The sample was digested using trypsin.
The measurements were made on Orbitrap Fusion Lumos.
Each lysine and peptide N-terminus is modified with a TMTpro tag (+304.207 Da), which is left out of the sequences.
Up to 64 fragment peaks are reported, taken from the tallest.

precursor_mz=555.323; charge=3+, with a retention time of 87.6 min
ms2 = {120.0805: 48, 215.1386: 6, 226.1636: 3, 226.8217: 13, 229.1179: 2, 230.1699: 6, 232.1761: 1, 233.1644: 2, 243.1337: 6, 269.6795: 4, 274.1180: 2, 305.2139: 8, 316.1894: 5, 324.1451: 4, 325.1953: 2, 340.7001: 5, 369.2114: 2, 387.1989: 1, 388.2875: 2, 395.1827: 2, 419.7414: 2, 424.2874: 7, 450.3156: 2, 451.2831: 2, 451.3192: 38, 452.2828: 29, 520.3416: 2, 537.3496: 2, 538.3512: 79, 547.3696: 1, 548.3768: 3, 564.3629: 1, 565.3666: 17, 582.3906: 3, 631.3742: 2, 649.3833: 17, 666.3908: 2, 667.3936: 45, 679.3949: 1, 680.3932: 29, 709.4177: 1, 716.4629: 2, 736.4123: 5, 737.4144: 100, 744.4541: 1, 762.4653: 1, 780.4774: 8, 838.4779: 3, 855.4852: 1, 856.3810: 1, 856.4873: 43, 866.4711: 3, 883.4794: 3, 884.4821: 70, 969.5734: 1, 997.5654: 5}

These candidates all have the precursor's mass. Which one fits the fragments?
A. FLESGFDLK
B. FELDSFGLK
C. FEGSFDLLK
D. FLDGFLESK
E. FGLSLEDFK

(D)
Matched b and y ions per candidate: 5 for A, 3 for B, 3 for C, 12 for D and 4 for E.

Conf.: confident, 99%
Ion assignments:
120.0805 → immonium F
215.1386 → internal LE-CO
226.1636 → y1^2+
229.1179 → internal LD
243.1337 → internal LE
269.6795 → y2^2+
305.2139 → intact tag
325.1953 → y3-H2O^2+
424.2874 → a1
451.3192 → y1
452.2828 → b1
520.3416 → y2-H2O
538.3512 → y2
565.3666 → b2
649.3833 → y3-H2O
667.3936 → y3
680.3932 → b3
709.4177 → a4
737.4144 → b4
762.4653 → y4-H2O
780.4774 → y4
856.4873 → a5
866.4711 → b5-H2O
884.4821 → b5
969.5734 → a6
997.5654 → b6